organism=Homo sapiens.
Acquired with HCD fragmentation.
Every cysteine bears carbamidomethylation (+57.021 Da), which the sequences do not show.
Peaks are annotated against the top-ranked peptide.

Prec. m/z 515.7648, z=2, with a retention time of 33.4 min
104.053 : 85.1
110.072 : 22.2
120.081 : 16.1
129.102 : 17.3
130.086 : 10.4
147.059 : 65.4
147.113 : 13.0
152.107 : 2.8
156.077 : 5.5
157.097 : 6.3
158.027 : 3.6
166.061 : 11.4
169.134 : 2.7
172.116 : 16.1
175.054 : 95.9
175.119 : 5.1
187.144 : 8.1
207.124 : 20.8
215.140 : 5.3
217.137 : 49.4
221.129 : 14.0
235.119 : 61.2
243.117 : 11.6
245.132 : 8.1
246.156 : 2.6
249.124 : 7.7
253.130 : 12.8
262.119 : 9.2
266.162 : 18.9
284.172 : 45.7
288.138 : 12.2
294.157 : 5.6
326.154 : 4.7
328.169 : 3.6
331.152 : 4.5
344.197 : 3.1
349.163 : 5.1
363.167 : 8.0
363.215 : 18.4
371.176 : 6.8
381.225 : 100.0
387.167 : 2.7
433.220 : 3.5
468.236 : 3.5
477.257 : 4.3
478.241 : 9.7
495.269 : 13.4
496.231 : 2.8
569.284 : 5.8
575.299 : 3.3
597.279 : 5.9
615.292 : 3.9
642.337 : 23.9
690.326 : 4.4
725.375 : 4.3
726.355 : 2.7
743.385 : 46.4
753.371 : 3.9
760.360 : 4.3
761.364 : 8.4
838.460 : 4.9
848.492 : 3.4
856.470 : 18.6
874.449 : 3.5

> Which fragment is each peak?
147.113,y1
284.172,y2
381.225,y3
495.269,y4
642.337,y5
743.385,y6
856.470,y7
175.054,b1
288.138,b2
129.102,y1-H2O
130.086,y1-NH3
266.162,y2-H2O
363.215,y3-H2O
477.257,y4-H2O
478.241,y4-NH3
725.375,y6-H2O
726.355,y6-NH3
838.460,y7-H2O
371.176,b3-H2O
147.059,a1
187.144,int(LT-CO)
207.124,int(PH-CO)
215.140,int(LT)
221.129,int(TF-CO)
235.119,int(PH)
249.124,int(TF)
262.119,int(FN)
349.163,int(NPH)
363.167,int(TFN)
496.231,int(FNPH)
104.053,immonium M
110.072,immonium H
120.081,immonium F

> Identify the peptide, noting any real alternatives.
(+43.01)-MLTFNPHK
Assignment confidence: near certain

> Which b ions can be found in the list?
b1 and b2.

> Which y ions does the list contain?
y1, y2, y3, y4, y5, y6 and y7.

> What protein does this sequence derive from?
Cyclin-dependent kinase 4 (CDK4, P11802), residues 275 to 282; number of other genes with the same peptide: 1.